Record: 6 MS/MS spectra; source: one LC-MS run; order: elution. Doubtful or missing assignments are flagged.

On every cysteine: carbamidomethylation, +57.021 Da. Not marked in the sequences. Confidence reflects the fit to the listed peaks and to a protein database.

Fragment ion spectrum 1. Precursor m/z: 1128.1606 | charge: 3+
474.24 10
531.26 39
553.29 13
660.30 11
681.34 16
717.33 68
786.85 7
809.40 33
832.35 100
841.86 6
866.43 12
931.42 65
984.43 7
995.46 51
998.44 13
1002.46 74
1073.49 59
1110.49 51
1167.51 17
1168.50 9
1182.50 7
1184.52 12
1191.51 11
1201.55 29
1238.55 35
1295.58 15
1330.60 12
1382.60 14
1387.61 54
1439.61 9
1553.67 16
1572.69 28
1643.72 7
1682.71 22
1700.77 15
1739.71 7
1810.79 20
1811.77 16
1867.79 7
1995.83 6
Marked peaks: y4 474.24 | y5 +G 531.26 | y6 +E 660.30 | y7 +G 717.33 | y8 +D 832.35 | y9 +V 931.42 | y10 +A 1002.46 | y11 +A 1073.49 | y12 +Q 1201.55 | y13 +E 1330.60 | y14 +G 1387.61 | y16 +GQ 1572.69 | y16++ 786.85 | y17 +A 1643.72 | y18 +G 1700.77 | b6 553.29 | b7 +Q 681.34 | b8 +Q 809.40 | b9 +G 866.43 | b10 +E 995.46 | b11 +N[+0.9840] 1110.49 | b12 +G 1167.51 | b13 +A 1238.55 | b14 +G 1295.58 | b15 +S 1382.60 | b16 +G 1439.61 | b17 +N 1553.67 | b18 +E 1682.71 | b18++ 841.86 | b19 +G 1739.71 | b21 +AG 1867.79 | b22 +Q 1995.83 | y12-NH3 1184.52 | y19-H2O 1811.77 | b26-NH3++ 1182.50
Assignment: RGPGGQQQGEN[+0.9840]GAGSGNEGAGQGEQAAVDGEGGNQR
Est. probability: 0.99
Other contenders: nothing close

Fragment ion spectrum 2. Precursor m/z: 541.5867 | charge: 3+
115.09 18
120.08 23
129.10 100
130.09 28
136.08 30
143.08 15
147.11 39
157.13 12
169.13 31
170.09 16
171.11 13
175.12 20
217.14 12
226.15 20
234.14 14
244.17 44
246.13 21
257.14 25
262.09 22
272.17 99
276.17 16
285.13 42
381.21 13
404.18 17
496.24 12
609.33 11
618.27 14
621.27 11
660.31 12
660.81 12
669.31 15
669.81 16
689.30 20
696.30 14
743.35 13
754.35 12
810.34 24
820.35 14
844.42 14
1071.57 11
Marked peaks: y1 +K 147.11 | y2 +S 234.14 | y3 +F 381.21 | y4 +D 496.24 | y5 +L 609.33 | y11++ 669.31 | b2 +HF 285.13 | b10++ 621.27 | y1-H2O 129.10 | y1-NH3 130.09 | y11-H2O++ 660.31 | y11-NH3++ 660.81 | b3-H2O 404.18 | a2 257.14 | imm(F) 120.08 | y11++ isotope 669.81
Assignment: HFHSECSKLDFSK as its M+1 isotope
Est. probability: 0.99
Other contenders: nothing close

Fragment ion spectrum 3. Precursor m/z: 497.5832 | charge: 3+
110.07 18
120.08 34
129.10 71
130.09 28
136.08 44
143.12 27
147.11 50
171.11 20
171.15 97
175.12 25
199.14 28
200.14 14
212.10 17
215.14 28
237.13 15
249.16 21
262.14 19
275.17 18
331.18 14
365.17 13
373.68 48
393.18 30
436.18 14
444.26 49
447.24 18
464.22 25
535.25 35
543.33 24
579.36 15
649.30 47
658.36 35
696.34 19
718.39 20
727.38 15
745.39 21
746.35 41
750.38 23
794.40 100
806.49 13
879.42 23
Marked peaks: y1 +K 147.11 | y2 +D 262.14 | y3 +M 393.18 | y4 +A 464.22 | y5 +A 535.25 | y6 +N 649.30 | y7 +P 746.35 | y7++ 373.68 | b2 +KA 200.14 | b3 +M 331.18 | b4 +L 444.26 | b5 +V 543.33 | b6 +D 658.36 | b7 +S 745.39 | y1-H2O 129.10 | y1-NH3 130.09 | y7-NH3++ 365.17 | b7-H2O 727.38 | PN internal 212.10
Assignment: KAMLVDSPNAAMDK
Est. probability: 0.99
Other contenders: nothing close

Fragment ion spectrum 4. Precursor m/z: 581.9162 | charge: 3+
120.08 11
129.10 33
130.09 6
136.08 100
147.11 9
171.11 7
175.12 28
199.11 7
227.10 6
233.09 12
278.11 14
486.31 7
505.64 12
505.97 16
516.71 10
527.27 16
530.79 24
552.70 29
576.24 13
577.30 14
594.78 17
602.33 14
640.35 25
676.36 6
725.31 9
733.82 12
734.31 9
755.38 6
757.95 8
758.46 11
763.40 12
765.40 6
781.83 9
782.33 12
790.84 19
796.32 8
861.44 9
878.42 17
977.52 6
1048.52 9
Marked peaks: y1 +R 175.12 | y4 +SQH 527.27 | y5 +I 640.35 | y10++ 594.78 | y12++ +YD 733.82 | y13++ +N 790.84 | b2 +YN 278.11 | y12-NH3++ 725.31 | y13-H2O++ 781.83 | y13-NH3++ 782.33 | precursor-NH3+++ 576.24 | imm(Y) 136.08
Assignment: YNYDGQPIDISQHR and a calcium ion in place of two protons (+37.947 Da), position not fixed by the fragments
Est. probability: 0.40
Other contenders: nothing close

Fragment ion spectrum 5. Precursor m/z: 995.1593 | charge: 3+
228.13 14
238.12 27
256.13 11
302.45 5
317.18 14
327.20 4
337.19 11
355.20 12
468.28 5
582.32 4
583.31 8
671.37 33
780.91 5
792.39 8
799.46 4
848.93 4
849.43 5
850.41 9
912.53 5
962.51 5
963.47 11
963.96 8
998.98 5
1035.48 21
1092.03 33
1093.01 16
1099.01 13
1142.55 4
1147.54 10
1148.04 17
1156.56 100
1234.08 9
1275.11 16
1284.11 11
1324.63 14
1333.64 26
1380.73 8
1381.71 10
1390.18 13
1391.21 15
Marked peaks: y3 +INA 317.18 | y7 671.37 | b14++ 792.39 | b15++ +I 848.93 | b17++ +ND 963.47 | b19++ +SG 1035.48 | b20++ +I 1092.03 | b21++ +E 1156.56 | b24++ +PGT 1284.11 | b25++ +V 1333.64 | b26++ +I 1390.18 | y14-H2O 1381.71 | b21-H2O++ 1147.54 | b21-NH3++ 1148.04 | b24-H2O++ 1275.11 | b25-H2O++ 1324.63 | IN internal 228.13 | PGT-H2O internal 238.12 | PGT internal 256.13 | VIN internal 327.20 | PGTV internal 355.20 | PGTVI internal 468.28 | PGTVIN internal 582.32 | b15++ isotope 849.43
Assignment: SISKNETQKHESDVINDSGIEPGTVINA as its M+1 isotope
Est. probability: 0.90
Other contenders: nothing close

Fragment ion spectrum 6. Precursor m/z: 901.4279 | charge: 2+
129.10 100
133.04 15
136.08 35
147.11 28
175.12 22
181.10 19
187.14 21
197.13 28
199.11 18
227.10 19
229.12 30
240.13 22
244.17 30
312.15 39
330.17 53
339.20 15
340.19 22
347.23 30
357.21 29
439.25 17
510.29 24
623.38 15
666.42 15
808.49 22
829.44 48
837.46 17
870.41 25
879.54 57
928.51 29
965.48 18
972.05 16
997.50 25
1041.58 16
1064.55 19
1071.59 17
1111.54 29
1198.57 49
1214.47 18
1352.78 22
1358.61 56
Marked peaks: y1 +K 147.11 | y3 +TV 347.23 | y4 +Y 510.29 | y5 +L 623.38 | y7 +VD 837.46 | y8 +C 997.50 | y9 +N 1111.54 | y10 +S 1198.57 | y11 +C 1358.61 | b2 +LD 229.12 | b3 +T 330.17 | y1-H2O 129.10 | b3-H2O 312.15 | imm(C(cam)) 133.04 | imm(Y) 136.08
Assignment: LDTLCSNCVDLYTVK as its M+1 isotope
Est. probability: 0.99
Other contenders: nothing close

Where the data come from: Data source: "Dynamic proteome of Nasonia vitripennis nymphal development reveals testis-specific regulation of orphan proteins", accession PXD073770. The sample analysed here came from Nasonia vitripennis. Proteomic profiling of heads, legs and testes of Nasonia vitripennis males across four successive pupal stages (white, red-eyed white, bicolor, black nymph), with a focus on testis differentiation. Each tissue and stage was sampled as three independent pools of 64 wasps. The peptides result from digestion with trypsin. Run on Q Exactive HF.